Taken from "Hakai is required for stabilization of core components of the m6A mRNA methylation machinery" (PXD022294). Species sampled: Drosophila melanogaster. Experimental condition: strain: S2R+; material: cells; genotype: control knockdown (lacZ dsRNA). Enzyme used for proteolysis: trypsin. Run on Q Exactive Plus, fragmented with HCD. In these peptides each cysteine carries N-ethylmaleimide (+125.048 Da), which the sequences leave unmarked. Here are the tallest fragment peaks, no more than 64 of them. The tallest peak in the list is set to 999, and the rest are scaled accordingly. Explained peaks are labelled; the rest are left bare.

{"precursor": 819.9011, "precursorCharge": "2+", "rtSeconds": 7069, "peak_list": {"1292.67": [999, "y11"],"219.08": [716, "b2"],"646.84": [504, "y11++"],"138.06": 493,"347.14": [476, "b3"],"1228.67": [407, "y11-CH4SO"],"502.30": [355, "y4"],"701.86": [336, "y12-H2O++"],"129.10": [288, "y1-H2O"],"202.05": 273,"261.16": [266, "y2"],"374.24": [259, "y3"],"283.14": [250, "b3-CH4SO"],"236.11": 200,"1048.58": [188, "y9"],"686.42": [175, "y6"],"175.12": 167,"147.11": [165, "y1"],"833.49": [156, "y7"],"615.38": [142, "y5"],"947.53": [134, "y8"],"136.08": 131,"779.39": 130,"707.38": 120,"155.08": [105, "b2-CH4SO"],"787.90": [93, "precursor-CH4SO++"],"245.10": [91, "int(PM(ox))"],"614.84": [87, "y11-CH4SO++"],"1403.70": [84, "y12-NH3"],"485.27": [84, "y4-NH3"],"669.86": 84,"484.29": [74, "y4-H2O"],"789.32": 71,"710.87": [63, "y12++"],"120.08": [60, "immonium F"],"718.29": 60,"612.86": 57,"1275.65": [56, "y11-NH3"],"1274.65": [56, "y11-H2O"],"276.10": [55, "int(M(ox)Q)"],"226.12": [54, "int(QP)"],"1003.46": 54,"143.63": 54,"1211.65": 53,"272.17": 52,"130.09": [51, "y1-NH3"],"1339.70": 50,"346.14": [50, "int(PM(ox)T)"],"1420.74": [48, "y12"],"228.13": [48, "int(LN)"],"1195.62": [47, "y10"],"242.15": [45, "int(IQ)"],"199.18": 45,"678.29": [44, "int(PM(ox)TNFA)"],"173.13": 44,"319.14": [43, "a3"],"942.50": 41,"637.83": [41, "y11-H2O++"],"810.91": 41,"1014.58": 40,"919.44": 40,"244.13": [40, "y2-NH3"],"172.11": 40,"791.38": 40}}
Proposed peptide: AM(ox)QPM(ox)TNFAIQLNK
Confidence: almost certain
Other possibilities: none
Matched intensity: 75%; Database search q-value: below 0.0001; Measured neutral mass: 1637.788 Da; Order not shown by the fragments: A1-M2